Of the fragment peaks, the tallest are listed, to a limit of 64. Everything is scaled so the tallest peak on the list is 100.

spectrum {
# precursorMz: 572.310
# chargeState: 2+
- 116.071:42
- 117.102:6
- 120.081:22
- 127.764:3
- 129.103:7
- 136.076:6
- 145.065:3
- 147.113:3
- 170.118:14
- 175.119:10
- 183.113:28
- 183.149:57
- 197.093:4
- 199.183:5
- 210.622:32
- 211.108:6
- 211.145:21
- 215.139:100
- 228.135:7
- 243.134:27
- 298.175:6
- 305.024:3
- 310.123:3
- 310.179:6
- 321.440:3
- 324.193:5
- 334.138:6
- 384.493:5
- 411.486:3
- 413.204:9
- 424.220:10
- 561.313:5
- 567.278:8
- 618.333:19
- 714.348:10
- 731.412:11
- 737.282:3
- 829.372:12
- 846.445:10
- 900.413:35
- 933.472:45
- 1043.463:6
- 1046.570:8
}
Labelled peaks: {"y1": 175.119, "a2": 183.149, "b2": 211.145, "b3": 298.175, "b4": 413.204, "y6": 561.313, "y7": 618.333, "y8": 731.412, "y9": 846.445, "y10": 933.472, "y11": 1046.570}
Sequence: PLSDLGSGGGKR - 0.99
Modifications: none
Molecular formula: C47H82N16O17
Monoisotopic mass: 1142.6044 Da
Cleavages seen: 7 of 11
Protein match: ATP synthase gamma chain (atpG, P37810)
Location: 190-201
Precursor neutral mass: 1142.605 Da
Specificity: one end was not made by the enzyme

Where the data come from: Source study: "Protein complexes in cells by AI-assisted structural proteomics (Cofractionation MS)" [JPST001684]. Sampled organism(s): Bacillus subtilis subsp. subtilis str. 168. Recorded for this sample: strain: 168. Digestion: trypsin. Acquisition was done on Q Exactive.